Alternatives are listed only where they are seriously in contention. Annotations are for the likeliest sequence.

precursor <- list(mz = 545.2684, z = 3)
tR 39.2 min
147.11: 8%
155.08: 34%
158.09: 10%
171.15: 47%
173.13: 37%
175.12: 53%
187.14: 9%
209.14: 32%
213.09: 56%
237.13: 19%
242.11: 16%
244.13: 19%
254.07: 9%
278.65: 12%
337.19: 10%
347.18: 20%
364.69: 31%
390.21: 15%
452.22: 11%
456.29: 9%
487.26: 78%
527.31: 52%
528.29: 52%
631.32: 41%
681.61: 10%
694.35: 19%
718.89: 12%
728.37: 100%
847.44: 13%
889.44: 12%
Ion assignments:
| m/z | ion |
|---|---|
| 175.12 | y1 |
| 390.21 | y4 |
| 487.26 | y5 |
| 244.13 | y5^2+ |
| 631.32 | y7 |
| 728.37 | y8 |
| 364.69 | y8^2+ |
| 237.13 | b2 |
| 452.22 | b4 |
| 694.35 | b6 |
| 158.09 | y1-NH3 |
| 278.65 | y6-H2O^2+ |
| 347.18 | b3-H2O |
| 209.14 | a2 |
| 155.08 | int. PG |
| 213.09 | int. PD |
| 242.11 | int. PGS |
Candidate peptides:
* HVQSLEPDPGSPGSAR, 99%
Calculated monoisotopic mass: 1632.7856 Da; Share of listed intensity explained: 67%; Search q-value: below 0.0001; Source protein: ADP-ribosylhydrolase ARH3 (ADPRS, F7AG92); Location: 55-70; Neutral mass: 1632.783 Da; Stretches of unproven order: H1-V2, Q3-S4, L5-E6, P7-D8, G10-S11, G13-A15

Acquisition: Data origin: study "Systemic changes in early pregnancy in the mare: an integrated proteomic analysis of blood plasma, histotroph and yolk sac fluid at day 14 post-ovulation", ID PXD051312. Sample source (organism): Equus caballus. Plasma lysed in Na2CO3 with inhibitors, sonicated, urea/thiourea denatured, reduced (DTT), alkylated (iodoacetamide), Lys-C/trypsin digested, lipids precipitated with formic acid, desalted; processed in batches of 12; LC-MS/MS on Orbitrap (Exactive Plus / Exploris 480). Proteolysis was carried out with trypsin. Note that fragmentation was by HCD.